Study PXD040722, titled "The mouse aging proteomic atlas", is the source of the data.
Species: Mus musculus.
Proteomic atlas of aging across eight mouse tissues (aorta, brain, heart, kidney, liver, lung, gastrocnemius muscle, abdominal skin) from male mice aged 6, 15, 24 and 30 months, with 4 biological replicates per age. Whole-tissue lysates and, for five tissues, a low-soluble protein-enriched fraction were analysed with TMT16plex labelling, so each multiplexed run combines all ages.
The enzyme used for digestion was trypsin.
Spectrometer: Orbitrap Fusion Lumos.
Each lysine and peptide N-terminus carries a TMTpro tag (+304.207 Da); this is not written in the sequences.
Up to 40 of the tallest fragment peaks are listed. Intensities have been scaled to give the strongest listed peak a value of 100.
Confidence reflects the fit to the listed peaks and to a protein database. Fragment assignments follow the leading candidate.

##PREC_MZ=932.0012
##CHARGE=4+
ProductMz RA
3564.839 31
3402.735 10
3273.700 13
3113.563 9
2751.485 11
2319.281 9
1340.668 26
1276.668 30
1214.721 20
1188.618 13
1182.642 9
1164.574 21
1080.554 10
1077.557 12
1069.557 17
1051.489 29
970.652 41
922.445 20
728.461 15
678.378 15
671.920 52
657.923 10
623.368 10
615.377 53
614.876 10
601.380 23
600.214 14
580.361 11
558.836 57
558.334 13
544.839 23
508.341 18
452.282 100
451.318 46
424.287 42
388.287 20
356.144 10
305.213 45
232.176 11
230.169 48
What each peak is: y1 +K (451.318); y3 +SK (970.652); y5 +ED (1214.721); y12 (2319.281); y20 (3273.700); b1 +F (452.282); b3 +PE (678.378); b5 +ED (922.445); b6 +E (1051.489); b7 +I (1164.574); b13 2+ (1077.557); a1 (424.287); internal-PEE (356.144); internal-PEEDE (600.214); tag ion (305.213)
Peptide candidates: {"FPEEDEILEKDEALEDEDSKK": "firm"}
Chemical formula: C139[13C]28H266N28[15N]8O57
Calculated mass: 3723.9725 Da
Share of listed intensity explained: 45%
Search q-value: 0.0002
From protein: Eukaryotic translation initiation factor 2 subunit 2 (Eif2s2, Q99L45)
Species: Mus musculus